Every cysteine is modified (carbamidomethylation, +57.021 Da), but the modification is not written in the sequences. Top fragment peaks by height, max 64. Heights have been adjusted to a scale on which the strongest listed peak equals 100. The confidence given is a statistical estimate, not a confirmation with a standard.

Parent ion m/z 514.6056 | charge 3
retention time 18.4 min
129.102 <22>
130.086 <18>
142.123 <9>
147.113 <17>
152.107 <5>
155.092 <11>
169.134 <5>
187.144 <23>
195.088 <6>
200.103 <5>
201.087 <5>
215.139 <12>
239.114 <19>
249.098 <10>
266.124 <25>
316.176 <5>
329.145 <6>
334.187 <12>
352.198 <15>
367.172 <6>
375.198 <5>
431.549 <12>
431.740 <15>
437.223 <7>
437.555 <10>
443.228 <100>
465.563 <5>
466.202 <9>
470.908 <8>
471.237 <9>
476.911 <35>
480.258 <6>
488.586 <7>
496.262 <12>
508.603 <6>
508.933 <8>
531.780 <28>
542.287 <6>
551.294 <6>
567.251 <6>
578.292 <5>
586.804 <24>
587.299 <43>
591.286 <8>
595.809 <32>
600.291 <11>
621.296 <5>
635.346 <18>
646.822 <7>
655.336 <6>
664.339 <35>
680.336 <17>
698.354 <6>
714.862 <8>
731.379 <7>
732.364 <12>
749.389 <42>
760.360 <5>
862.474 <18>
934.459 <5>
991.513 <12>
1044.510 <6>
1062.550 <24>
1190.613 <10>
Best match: LTHQAEINSRTGSK
ID confidence: confident
Elemental formula: C63H108N22O23 | Calculated monoisotopic mass: 1540.7958 Da | Error: -0.5 ppm | Intensity explained: 81% | Bond coverage: 9 of 13 | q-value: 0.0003 | Measured neutral mass: 1540.795 Da
Ion assignments: 129.102 = y1-18, 130.086 = y1-17, 147.113 = y1, 187.144 = a2, 200.103 = int(QA), 201.087 = int(AE), 215.139 = b2, 239.114 = int(TH), 266.124 = int(HQ), 329.145 = int(QAE), 334.187 = b3-18, 352.198 = b3, 367.172 = int(THQ), 375.198 = y7^2+, 431.740 = y8^2+, 443.228 = y12^3+, 466.202 = int(HQAE), 476.911 = y13^3+, 480.258 = b4, 496.262 = y9^2+, 508.603 = precursor-18^3+, 508.933 = precursor-17^3+, 531.780 = y10^2+, 551.294 = b5, 586.804 = y11-18^2+, 587.299 = y11-17^2+, 595.809 = y11^2+, 635.346 = y6, 655.336 = y12-18^2+, 664.339 = y12^2+, 680.336 = b6, 698.354 = b13^2+, 714.862 = y13^2+, 731.379 = y7-18, 732.364 = y7-17, 749.389 = y7, 862.474 = y8, 991.513 = y9, 1062.550 = y10, 1190.613 = y11

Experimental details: The sample is from Trichoplusia ni. The protein sample was treated with trypsin for digestion. For these measurements the instrument was Orbitrap Exploris 480 and fragmentation was done by HCD.